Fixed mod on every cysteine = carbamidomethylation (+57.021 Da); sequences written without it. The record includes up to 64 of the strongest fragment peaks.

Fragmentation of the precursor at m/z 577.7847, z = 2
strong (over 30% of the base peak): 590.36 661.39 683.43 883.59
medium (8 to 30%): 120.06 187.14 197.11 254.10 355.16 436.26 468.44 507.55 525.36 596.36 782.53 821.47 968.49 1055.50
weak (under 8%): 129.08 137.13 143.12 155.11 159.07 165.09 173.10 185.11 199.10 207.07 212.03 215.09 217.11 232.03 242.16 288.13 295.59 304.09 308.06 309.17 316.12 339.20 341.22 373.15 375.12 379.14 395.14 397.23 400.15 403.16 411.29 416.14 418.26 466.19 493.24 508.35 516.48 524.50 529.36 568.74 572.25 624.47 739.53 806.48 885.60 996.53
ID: VSFCAPGPPGR(+10) (99%)
Chemical formula: C44[13C]6H77N11[15N]4O14S | Calculated monoisotopic mass: 1153.5578 Da | Precursor error: -2.5 ppm | Explained intensity: 45% | Bonds covered: 10 of 10 | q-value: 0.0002 | Protein match: Ribonucleoprotein PTB-binding 1 (RAVER1, Q8IY67) | Protein's organism: Homo sapiens | Neutral mass: 1153.555 Da | Order taken from the database: none
Interpreted peaks: y6 at 590.36; y7 at 661.39; y8 at 821.47; F immonium at 120.06; y9 at 968.49; b2 at 187.14; y4 at 436.26; y10 at 1055.50; y5 at 493.24; b3-H2O at 316.12; a4 at 466.19; a2 at 159.07; y2 at 242.16; y4-H2O at 418.26; y3 at 339.20; y1 at 185.11; y8^2 at 411.29

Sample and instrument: Sampled organism(s): Homo sapiens. The study maps the human mitochondrial TOM complex interactome and identifies TRABD as a new interactor. In this dataset, HEK293 cells were treated with TRABD siRNA or non-targeting siRNA, SILAC labelled, and lysates were mixed to measure the effect of TRABD knockdown on the cellular proteome, in four biological replicates with a label switch. Sample conditions: strain: HEK293 Flp-In T-REx; material: whole cell lysate; medium: SILAC DMEM high glucose with 10% dialyzed FBS; time: 72 h after siRNA transfection; silac mix: TRABD siRNA versus non-targeting siRNA. For digestion, trypsin was used. Run on Orbitrap Ascend, fragmented with HCD. Expect fragment mass errors of up to 0.5 m/z.